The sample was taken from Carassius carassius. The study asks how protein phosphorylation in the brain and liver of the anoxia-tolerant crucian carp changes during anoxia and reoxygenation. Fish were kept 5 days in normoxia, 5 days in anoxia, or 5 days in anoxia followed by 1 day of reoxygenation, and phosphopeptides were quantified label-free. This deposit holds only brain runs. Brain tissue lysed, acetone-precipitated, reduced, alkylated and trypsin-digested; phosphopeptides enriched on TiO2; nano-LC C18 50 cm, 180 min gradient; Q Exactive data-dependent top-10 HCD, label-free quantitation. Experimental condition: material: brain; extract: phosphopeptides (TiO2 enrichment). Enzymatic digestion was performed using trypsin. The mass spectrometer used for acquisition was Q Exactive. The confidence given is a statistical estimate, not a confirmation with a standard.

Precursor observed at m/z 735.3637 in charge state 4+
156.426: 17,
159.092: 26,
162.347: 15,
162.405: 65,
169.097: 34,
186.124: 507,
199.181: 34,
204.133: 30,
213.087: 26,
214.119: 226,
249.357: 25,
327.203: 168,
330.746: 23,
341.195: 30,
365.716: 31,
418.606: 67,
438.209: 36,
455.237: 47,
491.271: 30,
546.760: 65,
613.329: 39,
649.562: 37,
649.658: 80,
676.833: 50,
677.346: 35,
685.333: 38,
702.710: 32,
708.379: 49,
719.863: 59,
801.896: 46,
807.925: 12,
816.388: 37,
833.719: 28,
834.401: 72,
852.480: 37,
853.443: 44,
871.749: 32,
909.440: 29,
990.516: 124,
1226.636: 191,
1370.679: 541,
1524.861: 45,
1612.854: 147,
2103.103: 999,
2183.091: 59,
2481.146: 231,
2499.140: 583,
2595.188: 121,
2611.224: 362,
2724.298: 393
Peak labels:
204.13,y(2)+ +GK
341.20,y(3)+ +H
455.24,y(4)+ +N
853.44,y(8)+
990.52,y(9)+ +H
1226.64,y(11)+ +VH
719.86,y(13)++ +PD
2499.14,y(22)+
833.72,y(22)+++
214.12,b(2)+ +NV
327.20,b(3)+ +I
438.21,y(4)-NH3+
2481.15,y(22)-H2O+
2595.19,y(23)-NH3+
186.12,a(2)+
213.09,int PD
159.09,immonium W
Ranking:
- NVIIWGNHSSTQYPDVHHAIVN(deam)NHGK	85%
- none of these	15%
Mods: deamidation on N22
Calculated mass: 2937.4270 Da
Matched intensity: 41%
Cleavages seen: 10 of 25
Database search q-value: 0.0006
Protein: Malate dehydrogenase (LOC113046895, A0A6P6JXP0)
Protein positions: 197-222
Observed mass: 2937.426 Da